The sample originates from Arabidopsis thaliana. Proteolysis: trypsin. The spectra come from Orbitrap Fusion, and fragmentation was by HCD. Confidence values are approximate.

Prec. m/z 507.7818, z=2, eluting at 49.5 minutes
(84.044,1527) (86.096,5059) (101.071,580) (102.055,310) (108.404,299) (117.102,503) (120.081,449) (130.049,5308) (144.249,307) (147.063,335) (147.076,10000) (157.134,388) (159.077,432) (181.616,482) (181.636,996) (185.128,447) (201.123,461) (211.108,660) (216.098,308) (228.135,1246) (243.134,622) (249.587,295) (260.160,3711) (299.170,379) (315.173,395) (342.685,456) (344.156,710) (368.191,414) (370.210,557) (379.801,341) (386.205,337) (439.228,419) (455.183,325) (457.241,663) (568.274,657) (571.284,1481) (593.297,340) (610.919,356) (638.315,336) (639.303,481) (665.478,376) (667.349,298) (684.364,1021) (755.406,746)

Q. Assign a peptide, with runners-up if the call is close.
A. VQSAGQLALQ, high

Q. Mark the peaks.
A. 84.044 = immonium Q-NH3 | 86.096 = immonium L/I | 101.071 = immonium Q | 130.049 = y1-NH3+ | 147.076 = y1+ | 157.134 = internal-LA-CO | 159.077 = internal-SA | 185.128 = internal-LA | 211.108 = b2-NH3+ | 216.098 = internal-QS | 228.135 = b2+ | 243.134 = y2-NH3+ | 260.160 = y2+ | 299.170 = internal-GQL | 344.156 = internal-QSAG | 368.191 = b4-H2O+ | 370.210 = internal-AGQL | 386.205 = b4+ | 571.284 = b6+ | 684.364 = b7+ | 755.406 = b8+

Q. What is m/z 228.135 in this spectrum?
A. m/z 228.135: b2+, the first 2 residues (VQ), charge 1+.